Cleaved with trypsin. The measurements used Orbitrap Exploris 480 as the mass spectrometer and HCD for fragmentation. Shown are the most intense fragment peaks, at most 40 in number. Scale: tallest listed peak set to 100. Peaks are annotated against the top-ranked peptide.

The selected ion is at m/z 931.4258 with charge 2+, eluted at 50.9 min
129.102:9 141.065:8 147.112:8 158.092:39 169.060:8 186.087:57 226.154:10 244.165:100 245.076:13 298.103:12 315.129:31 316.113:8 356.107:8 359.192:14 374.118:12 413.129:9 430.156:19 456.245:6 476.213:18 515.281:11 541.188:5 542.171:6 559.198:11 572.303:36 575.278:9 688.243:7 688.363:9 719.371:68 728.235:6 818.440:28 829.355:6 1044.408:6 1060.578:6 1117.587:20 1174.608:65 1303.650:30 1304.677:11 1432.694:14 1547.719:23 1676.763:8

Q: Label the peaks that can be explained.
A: y1 (147.112) | y2 (244.165) | y3 (359.192) | y5 (515.281) | y6 (572.303) | y7 (719.371) | y8 (818.440) | y11 (1117.587) | y12 (1174.608) | y13 (1303.650) | y14 (1432.694) | y15 (1547.719) | y16 (1676.763) | b2 (186.087) | b3 (315.129) | b4 (430.156) | b5 (559.198) | b6 (688.243) | b10 (1044.408) | y1-H2O (129.102) | y2-H2O (226.154) | b2-NH3 (169.060) | b3-NH3 (298.103) | b4-NH3 (413.129) | b5-H2O (541.188) | b5-NH3 (542.171) | b7-NH3 (728.235) | a2 (158.092) | internal ED (245.076) | internal AED (316.113) | internal EDE-H2O (356.107) | internal EDE (374.118)

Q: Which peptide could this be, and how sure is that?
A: NAEDEEGGELVFGGVDPK (0.99)

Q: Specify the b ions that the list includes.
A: b2, b3, b4, b5, b6 and b10.

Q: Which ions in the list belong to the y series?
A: y1, y2, y3, y5, y6, y7, y8, y11, y12, y13, y14, y15 and y16.

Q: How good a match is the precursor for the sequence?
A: Compared with the calculated m/z (931.4262), the error amounts to -0.4 ppm.